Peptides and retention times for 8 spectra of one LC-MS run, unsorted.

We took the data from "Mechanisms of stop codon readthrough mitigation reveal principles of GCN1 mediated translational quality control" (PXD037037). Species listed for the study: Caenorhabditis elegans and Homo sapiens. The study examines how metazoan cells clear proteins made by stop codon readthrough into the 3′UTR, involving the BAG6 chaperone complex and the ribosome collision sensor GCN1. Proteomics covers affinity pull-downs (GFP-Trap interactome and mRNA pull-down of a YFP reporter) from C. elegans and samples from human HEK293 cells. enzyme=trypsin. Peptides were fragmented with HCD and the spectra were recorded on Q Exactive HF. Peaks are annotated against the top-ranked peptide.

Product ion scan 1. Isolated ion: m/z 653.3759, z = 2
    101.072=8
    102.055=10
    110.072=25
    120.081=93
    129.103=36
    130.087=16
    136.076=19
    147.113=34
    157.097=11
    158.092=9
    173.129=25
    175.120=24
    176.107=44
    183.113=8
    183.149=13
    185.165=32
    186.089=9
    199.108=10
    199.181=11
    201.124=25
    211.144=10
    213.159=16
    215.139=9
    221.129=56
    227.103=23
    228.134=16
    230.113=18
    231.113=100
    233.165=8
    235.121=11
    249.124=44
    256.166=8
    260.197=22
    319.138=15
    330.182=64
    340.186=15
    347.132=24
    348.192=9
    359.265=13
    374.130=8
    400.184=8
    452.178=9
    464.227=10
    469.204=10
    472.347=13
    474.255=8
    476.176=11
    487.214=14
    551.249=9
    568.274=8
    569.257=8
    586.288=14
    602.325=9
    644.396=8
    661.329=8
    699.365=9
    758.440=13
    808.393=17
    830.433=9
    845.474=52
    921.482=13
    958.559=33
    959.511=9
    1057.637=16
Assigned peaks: {"147.113": "y1 +K", "260.197": "y2 +I", "359.265": "y3 +V", "472.347": "y4 +L", "644.396": "y6 +GD", "758.440": "y7 +N", "845.474": "y8 +S", "958.559": "y9 +L", "249.124": "b2 +FT", "348.192": "b3 +V", "129.103": "y1-H2O", "130.087": "y1-NH3", "231.113": "b2-H2O", "330.182": "b3-H2O", "221.129": "a2", "173.129": "internal TV-CO", "183.113": "internal TV-H2O", "185.165": "internal VL-CO", "201.124": "internal TV", "213.159": "internal VL", "374.130": "internal SNGD", "400.184": "internal NGDL", "120.081": "imm. F"}
Plausible peptides:
1) FTVLSNGDLVIK	99%
tR = 128.0 min

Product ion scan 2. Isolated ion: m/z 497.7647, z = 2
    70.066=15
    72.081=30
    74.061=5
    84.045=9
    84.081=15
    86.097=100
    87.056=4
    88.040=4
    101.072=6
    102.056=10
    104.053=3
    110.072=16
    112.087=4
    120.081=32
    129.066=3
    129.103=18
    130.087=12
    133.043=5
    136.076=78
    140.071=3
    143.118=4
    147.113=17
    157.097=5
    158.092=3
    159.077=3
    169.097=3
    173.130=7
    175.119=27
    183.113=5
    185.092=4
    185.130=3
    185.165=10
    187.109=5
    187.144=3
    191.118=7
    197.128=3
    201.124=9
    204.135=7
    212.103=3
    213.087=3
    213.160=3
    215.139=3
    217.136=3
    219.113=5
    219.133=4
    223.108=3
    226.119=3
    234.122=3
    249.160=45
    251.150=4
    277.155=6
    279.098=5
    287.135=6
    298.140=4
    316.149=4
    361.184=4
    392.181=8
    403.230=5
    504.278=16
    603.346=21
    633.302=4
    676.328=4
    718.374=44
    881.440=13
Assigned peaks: {"175.119": "y1 +R", "403.230": "y3 +VE", "504.278": "y4 +T", "603.346": "y5 +V", "718.374": "y6 +D", "881.440": "y7 +Y", "277.155": "b2 +LY", "392.181": "b3 +D", "158.092": "y1-NH3", "287.135": "y2-NH3", "249.160": "a2", "173.130": "internal VT-CO", "183.113": "internal VT-H2O", "201.124": "internal VT", "279.098": "internal YD", "298.140": "internal DVT-H2O", "316.149": "internal DVT", "72.081": "imm. V", "74.061": "imm. T", "84.045": "imm. E-H2O", "86.097": "imm. L/I", "88.040": "imm. D", "102.056": "imm. E", "112.087": "imm. R-NH3", "136.076": "imm. Y"}
Plausible peptides:
1) LYDVTVER	99%
tR = 66.4 min

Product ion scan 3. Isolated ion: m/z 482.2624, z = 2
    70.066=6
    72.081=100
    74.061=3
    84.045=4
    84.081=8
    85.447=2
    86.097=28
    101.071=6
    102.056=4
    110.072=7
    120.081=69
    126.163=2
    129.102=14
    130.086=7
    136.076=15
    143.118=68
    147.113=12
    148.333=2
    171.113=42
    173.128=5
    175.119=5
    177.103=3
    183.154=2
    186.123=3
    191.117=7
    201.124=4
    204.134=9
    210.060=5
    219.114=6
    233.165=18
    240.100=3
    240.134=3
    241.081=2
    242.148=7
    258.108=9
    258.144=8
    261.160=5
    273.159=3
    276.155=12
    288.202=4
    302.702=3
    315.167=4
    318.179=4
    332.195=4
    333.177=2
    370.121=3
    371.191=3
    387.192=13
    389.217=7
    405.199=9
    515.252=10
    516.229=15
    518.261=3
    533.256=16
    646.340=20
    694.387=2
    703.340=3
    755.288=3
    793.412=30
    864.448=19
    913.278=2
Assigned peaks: {"147.113": "y1 +K", "276.155": "y2 +E", "405.199": "y3 +E", "533.256": "y4 +Q", "646.340": "y5 +L", "793.412": "y6 +F", "864.448": "y7 +A", "171.113": "b2 +VA", "318.179": "b3 +F", "129.102": "y1-H2O", "130.086": "y1-NH3", "258.144": "y2-H2O", "387.192": "y3-H2O", "515.252": "y4-H2O", "516.229": "y4-NH3", "143.118": "a2", "191.117": "internal AF-CO", "219.114": "internal AF", "233.165": "internal FL-CO", "240.100": "internal QE-H2O", "242.148": "internal LQ", "258.108": "internal QE", "261.160": "internal FL", "332.195": "internal AFL", "371.191": "internal LQE", "389.217": "internal FLQ", "518.261": "internal FLQE", "72.081": "imm. V", "84.045": "imm. E-H2O", "84.081": "imm. K-NH3", "86.097": "imm. L/I", "101.071": "imm. Q", "102.056": "imm. E", "120.081": "imm. F"}
Plausible peptides:
1) VAFLQEEK	99%
tR = 66.0 min

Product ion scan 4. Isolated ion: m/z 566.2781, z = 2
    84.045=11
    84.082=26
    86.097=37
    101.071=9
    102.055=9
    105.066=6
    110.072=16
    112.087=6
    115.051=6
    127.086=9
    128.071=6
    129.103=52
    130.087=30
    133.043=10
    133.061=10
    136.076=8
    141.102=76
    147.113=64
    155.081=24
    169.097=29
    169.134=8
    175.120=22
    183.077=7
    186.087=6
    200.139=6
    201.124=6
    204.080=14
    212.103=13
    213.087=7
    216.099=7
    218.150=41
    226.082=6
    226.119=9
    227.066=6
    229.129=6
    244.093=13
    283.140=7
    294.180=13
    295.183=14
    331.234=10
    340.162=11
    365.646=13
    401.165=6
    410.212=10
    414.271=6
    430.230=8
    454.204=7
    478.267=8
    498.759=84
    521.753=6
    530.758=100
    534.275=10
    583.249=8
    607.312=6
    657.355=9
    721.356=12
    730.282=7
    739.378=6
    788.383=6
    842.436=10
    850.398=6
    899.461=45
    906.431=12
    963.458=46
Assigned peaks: {"147.113": "y1 +K", "218.150": "y2 +A", "331.234": "y3 +L", "478.267": "y4 +M(ox)", "607.312": "y5 +E", "721.356": "y6 +N", "906.431": "y8 +GQ", "963.458": "y9 +G", "530.758": "y10++ +P", "169.097": "b2 +AP", "226.119": "b3 +G", "283.140": "b4 +G", "129.103": "y1-H2O", "130.087": "y1-NH3", "200.139": "y2-H2O", "201.124": "y2-NH3", "414.271": "y4-CH4SO", "657.355": "y6-CH4SO", "842.436": "y8-CH4SO", "899.461": "y9-CH4SO", "498.759": "y10-CH4SO++", "521.753": "y10-H2O++", "141.102": "a2", "534.275": "precursor-CH4SO++", "115.051": "internal GG", "127.086": "internal PG-CO", "155.081": "internal PG", "186.087": "internal GQ", "212.103": "internal PGG", "216.099": "internal NE-CO", "226.082": "internal NE-H2O", "244.093": "internal NE", "340.162": "internal PGGQ", "454.204": "internal PGGQN", "583.249": "internal PGGQNE", "84.045": "imm. E-H2O", "84.082": "imm. K-NH3", "86.097": "imm. L/I", "101.071": "imm. Q", "102.055": "imm. E"}
Plausible peptides:
1) APGGQNEM(ox)LAK	99%
tR = 22.1 min

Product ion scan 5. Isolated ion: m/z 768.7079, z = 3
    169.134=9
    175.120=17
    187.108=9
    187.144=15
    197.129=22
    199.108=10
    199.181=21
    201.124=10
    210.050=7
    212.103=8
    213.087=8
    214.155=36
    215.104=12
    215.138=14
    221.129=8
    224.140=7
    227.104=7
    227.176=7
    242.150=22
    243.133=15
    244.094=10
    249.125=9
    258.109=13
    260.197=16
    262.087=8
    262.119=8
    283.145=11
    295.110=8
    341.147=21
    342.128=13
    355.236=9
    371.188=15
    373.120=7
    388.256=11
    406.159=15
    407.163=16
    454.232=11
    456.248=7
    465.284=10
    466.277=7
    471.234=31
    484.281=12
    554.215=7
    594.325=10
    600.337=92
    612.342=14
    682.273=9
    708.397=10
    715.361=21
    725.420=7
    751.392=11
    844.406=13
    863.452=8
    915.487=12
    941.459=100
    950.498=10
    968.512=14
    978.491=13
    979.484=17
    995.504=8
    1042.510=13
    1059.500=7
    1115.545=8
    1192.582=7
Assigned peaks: {"260.197": "y2 +LK", "388.256": "y3 +Q", "600.337": "y5 +PD", "715.361": "y6 +D", "844.406": "y7 +E", "941.459": "y8 +P", "471.234": "y8++", "1042.510": "y9 +T", "242.150": "b2 +QI", "355.236": "b3 +I", "484.281": "b4 +E", "612.342": "b5 +Q", "725.420": "b6 +I", "968.512": "b9 +EGG", "1115.545": "b10 +M(ox)", "224.140": "b2-H2O", "594.325": "b5-H2O", "708.397": "b6-NH3", "950.498": "b9-H2O", "214.155": "a2", "199.108": "internal TP", "199.181": "internal II-CO", "213.087": "internal DP", "215.138": "internal IE-CO", "221.129": "internal FT-CO", "227.104": "internal PE", "227.176": "internal II", "243.133": "internal IE", "244.094": "internal DQ", "249.125": "internal FT", "258.109": "internal EQ", "262.087": "internal GGM(ox)", "295.110": "internal M(ox)F", "341.147": "internal PDQ", "342.128": "internal PED", "454.232": "internal PDQL", "682.273": "internal PEDPDQ"}
Plausible peptides:
1) QIIEQIEGGM(ox)FTPEDPDQLK	99%
tR = 131.5 min

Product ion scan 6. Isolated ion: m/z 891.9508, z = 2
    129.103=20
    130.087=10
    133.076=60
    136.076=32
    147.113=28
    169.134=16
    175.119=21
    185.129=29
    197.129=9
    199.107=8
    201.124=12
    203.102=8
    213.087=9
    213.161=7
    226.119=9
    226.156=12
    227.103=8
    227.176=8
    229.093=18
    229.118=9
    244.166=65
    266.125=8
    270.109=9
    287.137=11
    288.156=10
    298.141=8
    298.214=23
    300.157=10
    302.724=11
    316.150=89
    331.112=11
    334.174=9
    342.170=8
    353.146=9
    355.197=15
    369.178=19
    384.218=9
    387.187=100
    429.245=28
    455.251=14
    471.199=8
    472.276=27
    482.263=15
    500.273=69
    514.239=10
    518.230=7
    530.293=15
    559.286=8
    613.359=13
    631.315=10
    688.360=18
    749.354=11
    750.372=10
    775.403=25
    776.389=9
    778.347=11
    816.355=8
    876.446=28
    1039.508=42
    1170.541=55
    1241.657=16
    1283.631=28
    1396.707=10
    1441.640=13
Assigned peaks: {"147.113": "y1 +K", "244.166": "y2 +P", "429.245": "y4 +GQ", "530.293": "y5 +T", "688.360": "y7 +GT", "775.403": "y8 +S", "876.446": "y9 +T", "1039.508": "y10 +Y", "1170.541": "y11 +M", "1283.631": "y12 +I", "1396.707": "y13 +L", "316.150": "b3 +SDI", "387.187": "b4 +A", "500.273": "b5 +L", "613.359": "b6 +I", "129.103": "y1-H2O", "130.087": "y1-NH3", "226.156": "y2-H2O", "355.197": "y3-NH3", "298.141": "b3-H2O", "369.178": "b4-H2O", "482.263": "b5-H2O", "288.156": "a3", "472.276": "a5", "185.129": "internal IA", "201.124": "internal DI-CO", "203.102": "internal TT", "226.119": "internal QP", "227.176": "internal LI", "229.118": "internal DI", "287.137": "internal TGQ", "298.214": "internal IAL", "300.157": "internal DIA", "136.076": "imm. Y"}
Plausible peptides:
1) SDIALIMYTSGTTGQPK	99%
tR = 122.5 min

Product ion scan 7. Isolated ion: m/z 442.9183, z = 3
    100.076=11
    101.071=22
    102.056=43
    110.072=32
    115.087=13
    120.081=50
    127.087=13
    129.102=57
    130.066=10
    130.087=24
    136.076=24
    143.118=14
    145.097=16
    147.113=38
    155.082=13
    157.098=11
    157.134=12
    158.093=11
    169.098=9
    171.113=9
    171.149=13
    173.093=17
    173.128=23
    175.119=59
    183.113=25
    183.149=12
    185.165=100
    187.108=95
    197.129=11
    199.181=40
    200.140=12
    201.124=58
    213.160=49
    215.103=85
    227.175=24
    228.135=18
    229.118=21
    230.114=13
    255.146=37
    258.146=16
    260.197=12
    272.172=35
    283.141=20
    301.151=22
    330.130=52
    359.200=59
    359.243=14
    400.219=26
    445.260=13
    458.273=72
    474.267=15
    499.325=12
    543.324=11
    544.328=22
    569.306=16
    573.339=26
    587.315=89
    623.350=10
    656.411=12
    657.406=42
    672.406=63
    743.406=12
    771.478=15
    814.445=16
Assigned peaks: {"175.119": "y1 +R", "272.172": "y2 +P", "359.200": "y3 +S", "458.273": "y4 +V", "587.315": "y5 +E", "743.406": "y7 +GV", "814.445": "y8 +A", "173.093": "b2 +AT", "301.151": "b3 +Q", "400.219": "b4 +V", "158.093": "y1-NH3", "255.146": "y2-NH3", "569.306": "y5-H2O", "155.082": "b2-H2O", "283.141": "b3-H2O", "623.350": "b7-H2O", "145.097": "a2", "228.135": "internal AGV", "101.071": "imm. Q", "102.056": "imm. E"}
Plausible peptides:
1) ATQVLAGVEVSPR	99%
Probably co-isolated: IVVVDAIR, charge 2, m/z 442.78; its peaks: b2 213.160, y3 359.243, y4 474.267, y5 573.339, y6 672.406, y7 771.478
tR = 88.3 min

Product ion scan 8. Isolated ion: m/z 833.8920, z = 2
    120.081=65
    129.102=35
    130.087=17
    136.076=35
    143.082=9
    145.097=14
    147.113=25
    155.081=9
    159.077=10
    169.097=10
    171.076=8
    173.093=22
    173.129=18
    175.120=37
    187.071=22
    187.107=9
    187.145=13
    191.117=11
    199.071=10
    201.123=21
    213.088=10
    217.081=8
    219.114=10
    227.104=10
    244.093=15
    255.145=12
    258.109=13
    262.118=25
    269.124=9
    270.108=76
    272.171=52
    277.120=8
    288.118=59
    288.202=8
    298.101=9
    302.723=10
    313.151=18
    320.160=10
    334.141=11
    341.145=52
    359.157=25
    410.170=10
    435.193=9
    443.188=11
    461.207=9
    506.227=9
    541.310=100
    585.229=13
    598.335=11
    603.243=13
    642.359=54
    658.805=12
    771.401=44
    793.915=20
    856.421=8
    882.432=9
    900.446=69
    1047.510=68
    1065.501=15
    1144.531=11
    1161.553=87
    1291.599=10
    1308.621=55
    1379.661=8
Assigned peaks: {"175.120": "y1 +R", "272.171": "y2 +P", "541.310": "y5 +PAT", "642.359": "y6 +T", "771.401": "y7 +E", "900.446": "y8 +E", "1047.510": "y9 +F", "1161.553": "y10 +N", "1308.621": "y11 +F", "1379.661": "y12 +A", "187.071": "b2 +AD", "288.118": "b3 +T", "359.157": "b4 +A", "506.227": "b5 +F", "255.145": "y2-NH3", "882.432": "y8-H2O", "1144.531": "y10-NH3", "1291.599": "y11-NH3", "270.108": "b3-H2O", "341.145": "b4-H2O", "603.243": "b6-NH3", "159.077": "a2", "145.097": "internal TA-CO", "155.081": "internal TA-H2O", "169.097": "internal PA", "173.093": "internal TA", "191.117": "internal AF-CO", "199.071": "internal DT-H2O", "217.081": "internal DT", "219.114": "internal AF", "262.118": "internal FN", "277.120": "internal FE", "320.160": "internal TAF", "120.081": "imm. F"}
Plausible peptides:
1) ADTAFNFEETPATPR	99%
tR = 102.4 min